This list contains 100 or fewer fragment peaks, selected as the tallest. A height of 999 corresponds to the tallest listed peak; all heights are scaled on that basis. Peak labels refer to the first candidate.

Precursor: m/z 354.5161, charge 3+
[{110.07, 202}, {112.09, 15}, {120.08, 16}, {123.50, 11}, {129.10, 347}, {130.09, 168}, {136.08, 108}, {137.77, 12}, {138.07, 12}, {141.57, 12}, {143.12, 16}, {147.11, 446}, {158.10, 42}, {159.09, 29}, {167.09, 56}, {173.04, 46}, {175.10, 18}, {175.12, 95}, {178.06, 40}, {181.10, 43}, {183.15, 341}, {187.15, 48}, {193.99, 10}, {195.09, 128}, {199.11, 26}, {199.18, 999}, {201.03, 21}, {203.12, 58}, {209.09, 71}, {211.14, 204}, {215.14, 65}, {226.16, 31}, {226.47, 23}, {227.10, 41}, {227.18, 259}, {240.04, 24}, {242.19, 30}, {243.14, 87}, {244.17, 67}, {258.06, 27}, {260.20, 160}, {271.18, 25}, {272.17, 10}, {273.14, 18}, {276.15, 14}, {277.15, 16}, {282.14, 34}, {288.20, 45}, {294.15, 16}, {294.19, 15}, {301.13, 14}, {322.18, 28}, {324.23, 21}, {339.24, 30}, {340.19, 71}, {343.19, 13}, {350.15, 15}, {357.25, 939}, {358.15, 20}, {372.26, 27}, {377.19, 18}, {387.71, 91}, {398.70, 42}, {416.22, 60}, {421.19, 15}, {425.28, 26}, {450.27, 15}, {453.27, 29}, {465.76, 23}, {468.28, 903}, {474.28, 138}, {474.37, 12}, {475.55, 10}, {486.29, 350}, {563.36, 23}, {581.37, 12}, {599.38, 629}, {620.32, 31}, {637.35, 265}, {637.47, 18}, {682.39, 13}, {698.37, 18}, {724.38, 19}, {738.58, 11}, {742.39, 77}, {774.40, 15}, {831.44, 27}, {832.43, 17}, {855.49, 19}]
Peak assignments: 175.12 (y1) | 288.20 (y2) | 474.28 (y3) | 637.35 (y4) | 774.40 (y5) | 387.71 (y5++) | 831.44 (y6) | 416.22 (y6++) | 465.76 (y7++) | 271.18 (y2-NH3) | 620.32 (y4-NH3) | 203.12 (a2) | 110.07 (imm(H)) | 112.09 (imm(R-NH3)) | 136.08 (imm(Y)) | 159.09 (imm(W))
Sequence: MVGHYWLR (good)
Elemental formula: C50H72N14O10S | Calculated monoisotopic mass: 1060.5277 Da | Error: -1.1 ppm | Matched intensity: 14% | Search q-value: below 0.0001 | Measured neutral mass: 1060.526 Da | Stretches of unproven order: none

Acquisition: Proteolysis was carried out with trypsin. The fragmentation method was HCD.